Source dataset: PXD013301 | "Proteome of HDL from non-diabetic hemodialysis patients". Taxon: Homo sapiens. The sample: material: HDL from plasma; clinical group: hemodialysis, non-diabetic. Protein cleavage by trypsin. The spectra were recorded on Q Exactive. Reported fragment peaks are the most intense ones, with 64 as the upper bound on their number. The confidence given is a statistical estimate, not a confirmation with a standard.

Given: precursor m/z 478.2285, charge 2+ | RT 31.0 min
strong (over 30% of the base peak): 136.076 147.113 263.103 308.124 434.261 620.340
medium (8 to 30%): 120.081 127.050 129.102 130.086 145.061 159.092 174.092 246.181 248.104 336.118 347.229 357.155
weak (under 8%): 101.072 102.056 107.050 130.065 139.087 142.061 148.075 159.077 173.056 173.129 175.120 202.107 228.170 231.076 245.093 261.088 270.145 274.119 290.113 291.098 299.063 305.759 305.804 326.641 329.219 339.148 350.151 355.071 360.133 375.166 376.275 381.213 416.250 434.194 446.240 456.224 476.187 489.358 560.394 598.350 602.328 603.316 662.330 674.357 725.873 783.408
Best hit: (+57.02)-DYWSTVK, probability 80%; D(+57.02)YWSTVK, probability 10%
Measured neutral mass: 954.442 Da
Peaks accounted for, taking the likeliest candidate: a2 at 308.124 | immonium Y at 136.076 | y5 at 620.340 | y4 at 434.261 | y1 at 147.113 | immonium W at 159.092 | y1-H2O at 129.102 | a1 at 145.061 | internal-WST-H2O at 357.155 | y2 at 246.181 | y1-NH3 at 130.086 | y3 at 347.229 | b2 at 336.118 | y6 at 783.408 | internal-WST at 375.166 | y5-H2O at 602.328 | internal-WS at 274.119 | y3-H2O at 329.219 | y4-H2O at 416.250 | b1 at 173.056 | y2-H2O at 228.170 | y5-NH3 at 603.316 | internal-YW at 350.151